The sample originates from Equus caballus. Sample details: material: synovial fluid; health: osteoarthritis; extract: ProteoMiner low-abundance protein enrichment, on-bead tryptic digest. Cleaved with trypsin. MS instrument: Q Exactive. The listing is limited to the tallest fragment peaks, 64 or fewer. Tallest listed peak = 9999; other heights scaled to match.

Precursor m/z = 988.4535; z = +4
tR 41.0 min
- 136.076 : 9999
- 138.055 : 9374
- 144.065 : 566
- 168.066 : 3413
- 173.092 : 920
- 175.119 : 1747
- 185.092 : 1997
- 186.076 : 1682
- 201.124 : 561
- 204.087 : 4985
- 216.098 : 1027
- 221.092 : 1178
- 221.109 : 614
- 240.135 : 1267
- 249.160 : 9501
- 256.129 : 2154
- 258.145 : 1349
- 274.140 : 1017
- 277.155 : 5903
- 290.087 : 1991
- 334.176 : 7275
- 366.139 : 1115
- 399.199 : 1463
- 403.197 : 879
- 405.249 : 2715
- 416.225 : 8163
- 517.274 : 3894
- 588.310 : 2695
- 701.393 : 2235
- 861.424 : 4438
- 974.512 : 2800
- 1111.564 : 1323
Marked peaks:
136.076 immonium Y
173.092 int(TA)
175.119 y1
201.124 int(VT)
216.098 int(SQ)
221.092 int(YG)
240.135 int(GVT-H2O)
249.160 a2
256.129 int(TPG)
258.145 int(GVT)
274.140 int(TTA)
277.155 b2
334.176 b3
399.199 y4-NH3
416.225 y4
517.274 y5
588.310 y6
701.393 y7
861.424 y8
974.512 y9
1111.564 y10
Peptide matches:
* LYGVTTALSQC[+57.0215]PQGHNYC[+57.0215]SVNNGGC[+57.0215]THLC[+57.0215]LATPGSR (90%)
Formula: C163H256N52O55S4; Theoretical neutral mass: 3949.7716 Da; Error: +3.4 ppm; Intensity explained: 71%; Bond coverage: 10 of 35; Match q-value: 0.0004; Taxon: Equus caballus; Measured neutral mass: 3949.785 Da